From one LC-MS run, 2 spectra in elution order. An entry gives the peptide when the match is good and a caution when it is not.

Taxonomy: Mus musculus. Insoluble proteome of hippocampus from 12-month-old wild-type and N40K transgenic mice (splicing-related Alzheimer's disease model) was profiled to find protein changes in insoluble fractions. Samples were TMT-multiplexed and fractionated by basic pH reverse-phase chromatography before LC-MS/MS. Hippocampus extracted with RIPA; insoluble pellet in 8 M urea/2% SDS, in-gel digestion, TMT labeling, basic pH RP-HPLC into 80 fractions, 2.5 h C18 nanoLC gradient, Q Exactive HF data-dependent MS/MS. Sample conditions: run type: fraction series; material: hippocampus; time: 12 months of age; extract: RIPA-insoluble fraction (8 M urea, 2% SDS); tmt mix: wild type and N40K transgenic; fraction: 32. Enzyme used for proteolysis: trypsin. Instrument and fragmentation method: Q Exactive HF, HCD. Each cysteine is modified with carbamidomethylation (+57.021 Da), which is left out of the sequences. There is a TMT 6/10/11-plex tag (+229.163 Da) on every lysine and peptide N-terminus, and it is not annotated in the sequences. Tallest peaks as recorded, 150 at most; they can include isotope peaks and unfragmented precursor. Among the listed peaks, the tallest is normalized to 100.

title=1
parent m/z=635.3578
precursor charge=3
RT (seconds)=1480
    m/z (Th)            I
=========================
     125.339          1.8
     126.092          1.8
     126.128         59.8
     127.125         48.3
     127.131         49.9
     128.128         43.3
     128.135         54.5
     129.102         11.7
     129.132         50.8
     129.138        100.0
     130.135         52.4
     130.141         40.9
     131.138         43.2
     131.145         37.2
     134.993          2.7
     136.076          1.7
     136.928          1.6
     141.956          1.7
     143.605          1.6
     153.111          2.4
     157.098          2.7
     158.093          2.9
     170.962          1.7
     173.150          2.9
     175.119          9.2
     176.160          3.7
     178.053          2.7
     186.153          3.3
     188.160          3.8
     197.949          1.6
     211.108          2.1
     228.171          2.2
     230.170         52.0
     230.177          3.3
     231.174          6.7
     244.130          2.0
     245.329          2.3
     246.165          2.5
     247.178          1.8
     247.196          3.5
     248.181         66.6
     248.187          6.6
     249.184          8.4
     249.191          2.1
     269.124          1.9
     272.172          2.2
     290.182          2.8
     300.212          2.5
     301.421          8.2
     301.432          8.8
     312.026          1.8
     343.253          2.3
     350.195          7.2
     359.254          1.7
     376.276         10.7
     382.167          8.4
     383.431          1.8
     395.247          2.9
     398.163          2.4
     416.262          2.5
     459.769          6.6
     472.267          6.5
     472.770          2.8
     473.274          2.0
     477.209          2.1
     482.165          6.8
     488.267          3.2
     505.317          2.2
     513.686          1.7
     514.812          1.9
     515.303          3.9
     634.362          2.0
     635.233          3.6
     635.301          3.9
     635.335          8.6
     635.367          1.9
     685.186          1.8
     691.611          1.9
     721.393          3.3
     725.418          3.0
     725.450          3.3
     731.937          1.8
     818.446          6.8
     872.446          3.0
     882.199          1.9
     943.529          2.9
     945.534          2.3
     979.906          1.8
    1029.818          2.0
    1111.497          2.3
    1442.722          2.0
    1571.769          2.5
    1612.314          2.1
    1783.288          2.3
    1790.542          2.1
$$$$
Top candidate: unknown

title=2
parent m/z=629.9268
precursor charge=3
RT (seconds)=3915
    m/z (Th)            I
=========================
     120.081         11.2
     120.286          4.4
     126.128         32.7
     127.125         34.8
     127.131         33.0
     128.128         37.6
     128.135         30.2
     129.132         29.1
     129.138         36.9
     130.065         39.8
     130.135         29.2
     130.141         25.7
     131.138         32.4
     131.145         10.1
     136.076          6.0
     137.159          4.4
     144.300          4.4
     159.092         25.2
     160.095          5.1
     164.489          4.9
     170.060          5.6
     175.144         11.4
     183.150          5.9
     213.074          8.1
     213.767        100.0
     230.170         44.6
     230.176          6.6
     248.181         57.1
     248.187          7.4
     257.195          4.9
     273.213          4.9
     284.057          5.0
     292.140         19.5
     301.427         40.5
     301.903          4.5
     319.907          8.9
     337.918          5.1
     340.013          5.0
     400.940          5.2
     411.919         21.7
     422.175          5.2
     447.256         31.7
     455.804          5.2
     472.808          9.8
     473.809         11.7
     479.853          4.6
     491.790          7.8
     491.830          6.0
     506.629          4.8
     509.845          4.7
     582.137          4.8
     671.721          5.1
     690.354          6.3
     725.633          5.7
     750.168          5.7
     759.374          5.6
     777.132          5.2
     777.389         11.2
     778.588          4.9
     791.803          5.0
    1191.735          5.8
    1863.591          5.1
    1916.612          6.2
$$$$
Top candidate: unidentified